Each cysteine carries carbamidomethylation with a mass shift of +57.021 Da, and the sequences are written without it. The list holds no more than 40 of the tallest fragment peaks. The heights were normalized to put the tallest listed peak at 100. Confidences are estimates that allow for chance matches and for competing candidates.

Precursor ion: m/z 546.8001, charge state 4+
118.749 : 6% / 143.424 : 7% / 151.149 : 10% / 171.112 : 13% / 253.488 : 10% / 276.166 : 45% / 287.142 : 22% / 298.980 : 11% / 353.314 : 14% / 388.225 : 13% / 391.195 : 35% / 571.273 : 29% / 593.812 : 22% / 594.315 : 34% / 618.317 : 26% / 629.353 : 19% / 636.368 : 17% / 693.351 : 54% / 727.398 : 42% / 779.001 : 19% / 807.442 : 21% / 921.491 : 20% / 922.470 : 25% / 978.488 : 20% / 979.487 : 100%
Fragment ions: {"276.166": "y2", "727.398": "b13^2+", "391.195": "y3", "618.317": "y6", "593.812": "b10^2+", "921.491": "b8"}
Candidate peptides:
1) TLHDVLELHQIPGIAGVDTR: probable
Modifications: none
Formula: C96H158N28O30
Monoisotopic mass: 2183.1699 Da
Precursor error: +0.7 ppm
Explained intensity: 30%
Protein: Carbamoyl phosphate synthase small chain (carA, P63729)
Location: 97-116
Organism: Staphylococcus aureus
Neutral mass: 2183.171 Da
Order taken from the database: T1-L8, H9-Q10, I11-G13, A15-V17, T19-R20

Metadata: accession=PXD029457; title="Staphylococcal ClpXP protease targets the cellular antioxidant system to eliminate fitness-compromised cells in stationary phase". Source species: Staphylococcus aureus. The proteins underwent trypsin digestion. Instrument | Orbitrap Fusion Lumos.